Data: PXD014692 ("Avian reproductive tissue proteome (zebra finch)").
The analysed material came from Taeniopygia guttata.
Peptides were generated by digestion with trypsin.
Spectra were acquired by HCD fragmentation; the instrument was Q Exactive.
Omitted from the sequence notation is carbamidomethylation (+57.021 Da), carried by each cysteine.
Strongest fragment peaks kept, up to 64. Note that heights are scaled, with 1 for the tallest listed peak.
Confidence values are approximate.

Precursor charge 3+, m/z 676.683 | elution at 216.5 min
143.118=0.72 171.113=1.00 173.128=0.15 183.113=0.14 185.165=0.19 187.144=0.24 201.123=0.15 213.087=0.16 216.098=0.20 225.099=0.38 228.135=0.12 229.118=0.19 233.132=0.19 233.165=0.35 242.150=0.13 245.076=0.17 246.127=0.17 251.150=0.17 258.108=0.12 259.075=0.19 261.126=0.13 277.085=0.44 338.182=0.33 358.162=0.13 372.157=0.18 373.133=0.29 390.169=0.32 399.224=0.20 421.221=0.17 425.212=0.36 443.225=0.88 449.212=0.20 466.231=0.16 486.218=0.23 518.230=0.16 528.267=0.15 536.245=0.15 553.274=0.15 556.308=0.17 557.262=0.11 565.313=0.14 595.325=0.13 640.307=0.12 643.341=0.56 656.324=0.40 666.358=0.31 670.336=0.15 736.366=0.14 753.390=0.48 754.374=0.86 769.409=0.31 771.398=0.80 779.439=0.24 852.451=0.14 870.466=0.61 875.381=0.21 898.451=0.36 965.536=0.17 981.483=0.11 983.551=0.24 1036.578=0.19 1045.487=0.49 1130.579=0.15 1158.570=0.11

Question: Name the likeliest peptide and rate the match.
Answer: VALDEQLEM[+15.9949]LVQSLHSSL
Certainty: 99%

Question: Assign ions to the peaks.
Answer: 171.113 (b(2)), 443.225 (y(4)), 754.374 (y(7)-NH3), 771.398 (y(7)), 143.118 (a(2)), 870.466 (y(8)), 643.341 (y(6)), 1045.487 (b(9)), 753.390 (y(7)-H2O), 277.085 (int(EM[+15.9949])), 656.324 (b(6)), 225.099 (int(HS)), 425.212 (y(4)-H2O), 898.451 (b(8)), 338.182 (int(SLH)), 390.169 (int(LEM[+15.9949])), 769.409 (b(7)), 373.133 (int(DEQ)), 983.551 (y(9)), 486.218 (int(LDEQ)), 216.098 (int(QS)), 399.224 (b(4)), 233.132 (int(M[+15.9949]L-CO)), 229.118 (int(LD)), 259.075 (int(EM[+15.9949]-H2O)), 372.157 (int(LEM[+15.9949]-H2O)), 965.536 (y(9)-H2O), 251.150 (int(LH)), 556.308 (y(5)), 245.076 (int(DE)), 518.230 (int(QLEM[+15.9949])), 1130.579 (y(10)), 201.123 (y(2)-H2O), 528.267 (b(5)), 852.451 (y(8)-H2O), 242.150 (int(QL)), 358.162 (int(LDE)), 261.126 (int(M[+15.9949]L)), 258.108 (int(EQ)), 228.135 (int(VQ)), 981.483 (b(9)-CH4SO), 1158.570 (b(10))

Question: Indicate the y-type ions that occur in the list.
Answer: y4, y5, y6, y7, y8, y9 and y10.

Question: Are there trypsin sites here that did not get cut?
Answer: Missed sites: 0.